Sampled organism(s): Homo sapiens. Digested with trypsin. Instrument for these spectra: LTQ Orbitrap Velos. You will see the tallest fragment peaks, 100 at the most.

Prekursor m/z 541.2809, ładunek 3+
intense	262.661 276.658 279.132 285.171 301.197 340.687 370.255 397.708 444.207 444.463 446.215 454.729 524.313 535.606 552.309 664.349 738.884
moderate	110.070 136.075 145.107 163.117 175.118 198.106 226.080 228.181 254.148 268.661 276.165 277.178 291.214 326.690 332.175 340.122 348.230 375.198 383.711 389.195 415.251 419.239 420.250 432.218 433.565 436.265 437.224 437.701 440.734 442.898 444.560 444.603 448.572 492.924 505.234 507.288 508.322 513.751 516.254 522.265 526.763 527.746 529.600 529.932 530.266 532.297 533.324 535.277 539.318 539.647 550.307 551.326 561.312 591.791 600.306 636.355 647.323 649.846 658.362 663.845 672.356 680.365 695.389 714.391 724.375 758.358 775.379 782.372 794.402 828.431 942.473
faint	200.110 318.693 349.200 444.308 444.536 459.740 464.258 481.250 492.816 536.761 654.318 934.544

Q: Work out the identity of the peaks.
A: {"279.132": "y2", "552.309": "b4", "397.708": "b6²⁺", "535.606": "precursor-NH3³⁺", "454.729": "b7²⁺", "340.687": "b5²⁺", "276.658": "b4²⁺", "524.313": "a4", "664.349": "NNYK[+144.1021] internal", "446.215": "b7-NH3²⁺", "145.107": "tag ion", "550.307": "NYK[+144.1021] internal", "551.326": "y3", "535.277": "precursor-H2O³⁺", "389.195": "b6-NH3²⁺", "110.070": "H immonium", "714.391": "y4", "136.075": "Y immonium", "663.845": "b9-NH3²⁺", "672.356": "b9²⁺", "415.251": "b3", "533.324": "y3-H2O", "828.431": "y5", "680.365": "b5", "527.746": "b8-NH3²⁺", "332.175": "b5-NH3²⁺", "794.402": "b6", "276.165": "y3²⁺", "942.473": "y6"}

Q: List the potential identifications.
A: [+144.1021]-RGGHQNNYK[+144.1021]PY
Match confidence: 0.99

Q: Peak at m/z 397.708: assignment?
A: For m/z 397.708, the assignment is b6²⁺: the first 6 residues (RGGHQN), charge 2+.

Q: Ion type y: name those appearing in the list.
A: y2, y3, y4, y5 and y6.